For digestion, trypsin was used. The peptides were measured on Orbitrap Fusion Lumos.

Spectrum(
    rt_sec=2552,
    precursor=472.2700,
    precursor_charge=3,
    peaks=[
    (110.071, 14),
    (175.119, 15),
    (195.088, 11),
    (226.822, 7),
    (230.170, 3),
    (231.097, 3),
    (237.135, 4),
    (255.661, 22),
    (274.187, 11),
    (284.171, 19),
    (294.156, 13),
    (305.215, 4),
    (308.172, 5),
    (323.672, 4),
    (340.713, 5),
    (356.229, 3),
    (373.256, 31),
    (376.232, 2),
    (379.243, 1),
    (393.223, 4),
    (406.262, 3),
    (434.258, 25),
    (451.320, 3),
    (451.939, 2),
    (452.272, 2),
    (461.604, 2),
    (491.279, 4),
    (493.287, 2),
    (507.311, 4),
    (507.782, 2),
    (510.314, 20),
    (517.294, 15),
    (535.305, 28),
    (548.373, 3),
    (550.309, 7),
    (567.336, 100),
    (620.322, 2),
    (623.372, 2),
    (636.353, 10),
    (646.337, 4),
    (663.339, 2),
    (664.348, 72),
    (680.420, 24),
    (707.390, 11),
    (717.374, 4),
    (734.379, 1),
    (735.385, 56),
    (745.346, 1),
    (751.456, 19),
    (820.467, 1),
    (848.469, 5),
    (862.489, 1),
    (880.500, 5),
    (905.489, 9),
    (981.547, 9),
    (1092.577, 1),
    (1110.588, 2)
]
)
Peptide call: [TMTpro]-ETEAIGHVVR (prob. 0.99)
Modifications: a TMTpro tag on the N-terminus
Molecular formula: C55[13C]7H104N16[15N]2O19
Precursor mass error: -1.3 ppm
Cleavages seen: 9 of 9
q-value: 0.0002
Precursor neutral mass: 1413.788 Da
Order not shown by the fragments: none
What each peak is:
- 110.07: H immonium
- 175.12: y1
- 195.09: internal GH
- 231.10: internal TE
- 237.14: internal HV
- 255.66: y4++
- 274.19: y2
- 284.17: y5++
- 294.16: internal GHV
- 305.22: intact tag
- 308.17: internal IGH
- 340.71: y6++
- 356.23: y3-NH3
- 373.26: y3
- 376.23: y7++
- 393.22: internal GHVV
- 406.26: a1
- 434.26: b1
- 491.28: y9++
- 493.29: y4-NH3
- 507.31: a2
- 510.31: y4
- 517.29: b2-H2O
- 535.31: b2
- 550.31: y5-NH3
- 567.34: y5
- 636.35: a3
- 646.34: b3-H2O
- 664.35: b3
- 680.42: y6
- 707.39: a4
- 717.37: b4-H2O
- 735.39: b4
- 751.46: y7
- 848.47: b5
- 862.49: y8-H2O
- 880.50: y8
- 905.49: b6
- 981.55: y9